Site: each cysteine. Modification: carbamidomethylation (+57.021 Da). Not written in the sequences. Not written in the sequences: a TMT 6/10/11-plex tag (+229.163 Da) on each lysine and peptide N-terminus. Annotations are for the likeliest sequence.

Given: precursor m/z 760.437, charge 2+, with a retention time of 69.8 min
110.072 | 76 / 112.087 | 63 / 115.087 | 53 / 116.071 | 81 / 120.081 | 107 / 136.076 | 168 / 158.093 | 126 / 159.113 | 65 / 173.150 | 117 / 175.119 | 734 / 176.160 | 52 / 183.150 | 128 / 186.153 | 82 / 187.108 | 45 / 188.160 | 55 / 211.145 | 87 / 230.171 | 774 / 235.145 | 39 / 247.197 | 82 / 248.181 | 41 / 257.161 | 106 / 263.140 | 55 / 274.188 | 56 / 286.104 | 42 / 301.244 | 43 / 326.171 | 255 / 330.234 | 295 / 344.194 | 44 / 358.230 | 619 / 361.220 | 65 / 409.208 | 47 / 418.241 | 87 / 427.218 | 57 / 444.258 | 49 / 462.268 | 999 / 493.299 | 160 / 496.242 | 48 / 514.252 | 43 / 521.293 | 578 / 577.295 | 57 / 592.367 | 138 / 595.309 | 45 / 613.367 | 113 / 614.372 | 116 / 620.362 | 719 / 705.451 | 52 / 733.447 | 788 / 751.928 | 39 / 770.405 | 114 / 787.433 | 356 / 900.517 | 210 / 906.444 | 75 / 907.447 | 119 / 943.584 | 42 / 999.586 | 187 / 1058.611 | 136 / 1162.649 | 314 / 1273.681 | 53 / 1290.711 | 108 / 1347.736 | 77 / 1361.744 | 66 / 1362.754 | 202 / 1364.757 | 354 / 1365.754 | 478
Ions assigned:
- 175.119: y1
- 274.188: y2
- 361.220: y3
- 462.268: y4
- 577.295: y5
- 787.433: y7
- 900.517: y8
- 999.586: y9
- 1162.649: y10
- 358.230: b1
- 521.293: b2
- 620.362: b3
- 733.447: b4
- 943.584: b6
- 1058.611: b7
- 158.093: y1-NH3
- 257.161: y2-NH3
- 344.194: y3-NH3
- 444.258: y4-H2O
- 770.405: y7-NH3
- 330.234: a1
- 493.299: a2
- 592.367: a3
- 705.451: a4
- 751.928: prec-NH3++
- 159.113: int. SV-CO
- 183.150: int. LP-CO
- 187.108: int. SV
- 211.145: int. LP
- 235.145: int. YV-CO
- 263.140: int. YV
- 326.171: int. PLD
- 427.218: int. PLDT
- 514.252: int. PLDTS
- 112.087: imm(R-NH3)
- 136.076: imm(Y)
- 230.171: cleaved tag
ID: QYVLPLDTSVR
Probability correct: 0.99
Modified residues: only the fixed ones
Chemical formula: C66[13C]4H115N16[15N]O20
Monoisotopic mass: 1518.8609 Da
Matched intensity: 76%
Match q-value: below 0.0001
Protein match: AT22312p (ENGase, Q8T8V2)
Residues: 106-116
Organism: Drosophila melanogaster
Measured neutral mass: 1518.859 Da

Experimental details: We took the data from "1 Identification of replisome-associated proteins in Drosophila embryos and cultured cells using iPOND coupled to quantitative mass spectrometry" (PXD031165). Biological source: Drosophila melanogaster. Recorded for this sample: extract: iPOND streptavidin pull-down of EdU-labelled nascent chromatin; multiplexed conditions: EdU pulse and thymidine chase replicates. Enzyme used for proteolysis: trypsin. Fragmentation = HCD.